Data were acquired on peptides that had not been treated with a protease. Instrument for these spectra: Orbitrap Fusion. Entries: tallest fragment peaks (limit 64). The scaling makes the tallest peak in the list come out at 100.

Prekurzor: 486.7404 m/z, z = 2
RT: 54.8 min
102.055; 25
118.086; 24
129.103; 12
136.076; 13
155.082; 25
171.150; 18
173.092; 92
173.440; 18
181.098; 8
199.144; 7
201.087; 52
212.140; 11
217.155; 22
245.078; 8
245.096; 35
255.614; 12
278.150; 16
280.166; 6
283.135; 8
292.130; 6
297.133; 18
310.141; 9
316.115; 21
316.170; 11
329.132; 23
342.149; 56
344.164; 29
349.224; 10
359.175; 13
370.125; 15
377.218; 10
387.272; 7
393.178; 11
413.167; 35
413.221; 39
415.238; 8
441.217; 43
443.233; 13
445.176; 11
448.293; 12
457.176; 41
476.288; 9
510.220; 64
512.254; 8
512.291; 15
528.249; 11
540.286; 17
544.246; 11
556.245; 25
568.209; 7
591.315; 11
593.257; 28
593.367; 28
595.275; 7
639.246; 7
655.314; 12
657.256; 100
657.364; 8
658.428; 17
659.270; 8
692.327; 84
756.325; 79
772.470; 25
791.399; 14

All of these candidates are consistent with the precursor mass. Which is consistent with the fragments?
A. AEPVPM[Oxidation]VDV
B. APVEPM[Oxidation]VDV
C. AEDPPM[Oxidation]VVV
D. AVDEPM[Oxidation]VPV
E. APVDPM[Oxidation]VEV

Choose C, AEDPPM[Oxidation]VVV.

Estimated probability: 0.99
Assignments:
m/z 102.055: imm. E
m/z 118.086: y1
m/z 173.092: a2
m/z 199.144: y2-H2O
m/z 201.087: b2
m/z 217.155: y2
m/z 310.141: internal-DPP
m/z 316.115: b3
m/z 342.149: internal-PPM[Oxidation]
m/z 344.164: internal-PM[Oxidation]V
m/z 413.167: b4
m/z 441.217: internal-PPM[Oxidation]V
m/z 443.233: internal-PM[Oxidation]VV
m/z 457.176: internal-DPPM[Oxidation]
m/z 510.220: b5
m/z 540.286: internal-PPM[Oxidation]VV
m/z 593.257: b6-CH4SO
m/z 593.367: y6-CH4SO
m/z 639.246: b6-H2O
m/z 657.256: b6
m/z 657.364: y6
m/z 692.327: b7-CH4SO
m/z 756.325: b7
m/z 791.399: b8-CH4SO